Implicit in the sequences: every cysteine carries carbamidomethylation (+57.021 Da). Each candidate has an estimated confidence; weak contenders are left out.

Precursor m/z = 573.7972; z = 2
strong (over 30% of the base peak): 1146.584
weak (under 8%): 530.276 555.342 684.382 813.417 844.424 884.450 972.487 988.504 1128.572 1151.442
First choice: SASAEELRQR, probability 0.90
PTMs: none; Monoisotopic mass: 1145.5789 Da; Error: +0.8 ppm; Share of listed intensity explained: 96%; Bond coverage: 4 of 9; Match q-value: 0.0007; Protein: Apolipoprotein A-IV (APOA4, P06727); Peptide ends: one end was not made by the enzyme; Order not shown by the fragments: S3-R8
Fragment assignments:
988.504 y8
530.276 y9++
844.424 b8
972.487 b9
555.342 y4-NH3
684.382 y5-NH3
813.417 y6-NH3
884.450 y7-NH3
1146.584 parent

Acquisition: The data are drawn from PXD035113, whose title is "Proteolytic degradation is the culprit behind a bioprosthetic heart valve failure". The sample derives from Homo sapiens. Enzyme used for proteolysis: trypsin. MS/MS acquired on maXis.